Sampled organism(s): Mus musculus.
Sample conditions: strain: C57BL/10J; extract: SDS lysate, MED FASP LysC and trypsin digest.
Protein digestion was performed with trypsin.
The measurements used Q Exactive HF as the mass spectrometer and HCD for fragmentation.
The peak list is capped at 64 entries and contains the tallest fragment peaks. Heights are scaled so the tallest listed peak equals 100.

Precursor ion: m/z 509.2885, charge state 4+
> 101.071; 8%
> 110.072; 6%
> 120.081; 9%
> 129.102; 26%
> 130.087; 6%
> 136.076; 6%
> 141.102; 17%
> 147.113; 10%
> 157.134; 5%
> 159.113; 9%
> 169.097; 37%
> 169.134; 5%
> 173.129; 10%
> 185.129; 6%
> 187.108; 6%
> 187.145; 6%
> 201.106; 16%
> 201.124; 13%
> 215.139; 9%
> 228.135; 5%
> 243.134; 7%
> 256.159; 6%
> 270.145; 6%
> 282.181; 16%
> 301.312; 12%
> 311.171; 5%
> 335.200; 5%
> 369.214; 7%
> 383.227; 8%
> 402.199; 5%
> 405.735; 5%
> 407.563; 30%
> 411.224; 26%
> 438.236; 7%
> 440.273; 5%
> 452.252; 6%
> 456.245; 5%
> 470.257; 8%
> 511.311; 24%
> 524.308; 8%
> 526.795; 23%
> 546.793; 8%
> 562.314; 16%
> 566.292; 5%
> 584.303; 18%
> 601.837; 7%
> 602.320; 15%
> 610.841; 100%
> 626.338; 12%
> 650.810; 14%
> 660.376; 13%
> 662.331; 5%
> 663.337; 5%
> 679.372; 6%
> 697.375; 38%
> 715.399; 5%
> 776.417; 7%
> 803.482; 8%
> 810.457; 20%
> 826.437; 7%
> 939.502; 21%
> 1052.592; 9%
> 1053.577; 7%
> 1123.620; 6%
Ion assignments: {"y1": 147.113, "y6(3+)": 228.135, "y7": 810.457, "y7(2+)": 405.735, "y8": 939.502, "y8(2+)": 470.257, "y9": 1052.592, "y9(2+)": 526.795, "y12(2+)": 697.375, "y1-18": 129.102, "y1-17": 130.087, "b6-17(2+)": 369.214, "Q immonium": 101.071, "H immonium": 110.072}
Top hit: RKLENIVELEQDLGHLK
Confidence in the match: 0.90
Competing matches: none in contention
PTMs: none
Elemental formula: C89H152N26O28
Calculated monoisotopic mass: 2033.1269 Da
Mass error: -1.0 ppm
Intensity explained: 24%
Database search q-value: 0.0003
Protein match: Nuclear factor erythroid 2-related factor 2 (Nfe2l2, Q60795)
Location: 509-525
Organism: Mus musculus
Observed mass: 2033.125 Da
Residues whose order the peaks leave open: R1-N5, I6-E8, D12-L16